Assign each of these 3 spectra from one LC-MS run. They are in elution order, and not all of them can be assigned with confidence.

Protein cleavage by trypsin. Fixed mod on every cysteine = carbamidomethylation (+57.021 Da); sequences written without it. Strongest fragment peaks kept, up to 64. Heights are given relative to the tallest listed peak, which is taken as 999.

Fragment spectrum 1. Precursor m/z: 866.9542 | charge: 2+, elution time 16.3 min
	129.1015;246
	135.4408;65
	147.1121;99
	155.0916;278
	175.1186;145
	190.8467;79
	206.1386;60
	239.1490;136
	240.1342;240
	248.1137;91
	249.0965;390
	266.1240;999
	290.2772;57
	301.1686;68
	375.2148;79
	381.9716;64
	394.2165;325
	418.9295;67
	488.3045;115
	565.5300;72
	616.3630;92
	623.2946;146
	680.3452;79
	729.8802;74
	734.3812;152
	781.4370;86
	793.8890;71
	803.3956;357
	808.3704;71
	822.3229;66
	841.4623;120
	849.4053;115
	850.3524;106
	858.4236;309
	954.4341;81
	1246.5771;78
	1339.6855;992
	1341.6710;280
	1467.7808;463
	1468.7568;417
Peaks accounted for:
* 129.1015 = y1-H2O
* 147.1121 = y1
* 248.1137 = b2-H2O
* 249.0965 = b2-NH3
* 266.1240 = b2
* 375.2148 = y3
* 394.2165 = b3
* 488.3045 = y4
* 616.3630 = y6
* 623.2946 = b12(2+)
* 734.3812 = y14(2+)
* 793.8890 = b15(2+)
* 841.4623 = y8
* 858.4236 = precursor-NH3(2+)
* 1339.6855 = y13
* 1341.6710 = b13-NH3
* 1467.7808 = y14
Peptide: HQKPSAENPQGAIVEK
Match probability: 0.85
Next best: none of these (confidence 0.15)
Monoisotopic mass: 1731.8904 Da
Matched intensity: 63%

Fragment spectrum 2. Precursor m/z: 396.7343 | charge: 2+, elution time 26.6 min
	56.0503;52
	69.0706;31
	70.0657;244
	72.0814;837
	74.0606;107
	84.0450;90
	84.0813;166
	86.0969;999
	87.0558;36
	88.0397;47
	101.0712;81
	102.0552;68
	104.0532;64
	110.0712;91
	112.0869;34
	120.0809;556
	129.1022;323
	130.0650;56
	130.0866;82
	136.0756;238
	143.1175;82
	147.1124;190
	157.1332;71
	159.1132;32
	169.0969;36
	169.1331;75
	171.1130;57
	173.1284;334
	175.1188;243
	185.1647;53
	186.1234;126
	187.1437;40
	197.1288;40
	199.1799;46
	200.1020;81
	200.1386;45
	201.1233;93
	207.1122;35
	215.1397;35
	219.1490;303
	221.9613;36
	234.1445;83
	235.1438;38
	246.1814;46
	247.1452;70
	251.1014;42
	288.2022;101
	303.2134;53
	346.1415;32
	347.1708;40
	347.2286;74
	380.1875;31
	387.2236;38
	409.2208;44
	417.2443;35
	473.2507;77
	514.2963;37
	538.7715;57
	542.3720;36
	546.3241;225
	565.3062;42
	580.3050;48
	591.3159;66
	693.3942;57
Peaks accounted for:
* 72.0814 = imm. V
* 84.0450 = imm. Q-NH3
* 84.0813 = imm. K-NH3
* 86.0969 = imm. L/I
* 101.0712 = imm. Q
* 120.0809 = imm. F
* 129.1022 = y1-H2O
* 130.0866 = y1-NH3
* 147.1124 = y1
* 173.1284 = internal-LS-CO
* 200.1020 = internal-AQ
* 201.1233 = internal-LS
* 219.1490 = a2
* 234.1445 = y2
* 247.1452 = b2
* 347.1708 = internal-FAQ
* 347.2286 = y3
* 546.3241 = y5
* 693.3942 = y6
Peptide: VFAQLSK
Match probability: 0.60
Next best: none of these (confidence 0.40)

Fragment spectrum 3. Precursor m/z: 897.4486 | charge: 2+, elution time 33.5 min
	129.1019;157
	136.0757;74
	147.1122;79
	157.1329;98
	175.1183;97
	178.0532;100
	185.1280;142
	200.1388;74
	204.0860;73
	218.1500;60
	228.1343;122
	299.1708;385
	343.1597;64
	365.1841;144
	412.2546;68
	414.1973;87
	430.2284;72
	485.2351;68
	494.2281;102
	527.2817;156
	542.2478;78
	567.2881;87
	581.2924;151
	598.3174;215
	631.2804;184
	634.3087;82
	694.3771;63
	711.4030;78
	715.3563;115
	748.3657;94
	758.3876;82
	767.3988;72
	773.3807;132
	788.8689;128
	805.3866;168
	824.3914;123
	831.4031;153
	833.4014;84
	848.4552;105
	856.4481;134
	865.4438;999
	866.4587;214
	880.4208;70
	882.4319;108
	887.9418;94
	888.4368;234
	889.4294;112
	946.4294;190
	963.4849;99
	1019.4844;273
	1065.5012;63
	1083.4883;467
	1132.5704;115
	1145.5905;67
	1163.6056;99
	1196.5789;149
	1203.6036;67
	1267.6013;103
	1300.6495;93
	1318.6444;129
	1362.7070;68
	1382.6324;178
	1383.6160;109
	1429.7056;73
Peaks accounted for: no ion series assigned
Peptide: unassigned